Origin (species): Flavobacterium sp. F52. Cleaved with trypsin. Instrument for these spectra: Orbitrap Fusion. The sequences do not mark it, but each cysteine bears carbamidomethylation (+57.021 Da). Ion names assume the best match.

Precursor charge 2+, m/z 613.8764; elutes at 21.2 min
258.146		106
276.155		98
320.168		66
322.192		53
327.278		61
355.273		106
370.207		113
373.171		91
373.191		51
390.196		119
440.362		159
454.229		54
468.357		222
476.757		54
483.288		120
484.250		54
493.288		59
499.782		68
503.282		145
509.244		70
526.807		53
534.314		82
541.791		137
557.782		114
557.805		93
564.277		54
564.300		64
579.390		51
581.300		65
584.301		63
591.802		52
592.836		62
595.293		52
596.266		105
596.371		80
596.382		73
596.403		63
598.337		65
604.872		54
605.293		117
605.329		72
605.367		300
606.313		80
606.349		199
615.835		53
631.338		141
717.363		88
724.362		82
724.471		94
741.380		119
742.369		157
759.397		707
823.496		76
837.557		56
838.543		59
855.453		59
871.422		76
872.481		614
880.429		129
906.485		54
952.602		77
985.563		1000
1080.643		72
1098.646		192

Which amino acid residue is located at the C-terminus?
K, that is, lysine.

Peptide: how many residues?
10 residues long.

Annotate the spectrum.
y2 276.16, y3 390.20, y4 503.28, y5 631.34, y6 759.40, y7 872.48, y8 985.56, y8^2 493.29, y9 1098.65, b3 355.27, b4 468.36, b5 596.40, b6 724.47, b7 837.56, b9 1080.64, y2-H2O 258.15, y3-NH3 373.17, y6-H2O 741.38, y6-NH3 742.37, y7-NH3 855.45, b5-NH3 579.39, a3 327.28, a4 440.36, precursor-H2O^2 604.87, precursor-NH3^2 605.37, int IQQ 370.21, int LIQQ 483.29, int QQLN 484.25

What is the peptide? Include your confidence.
#1 KILIQQLNEK [99%]

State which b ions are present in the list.
b3, b4, b5, b6, b7 and b9.

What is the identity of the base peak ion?
m/z 985.563 is y8: the last 8 residues (LIQQLNEK), charge 1+.

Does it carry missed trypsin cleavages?
Number missed: 1, directly after K1.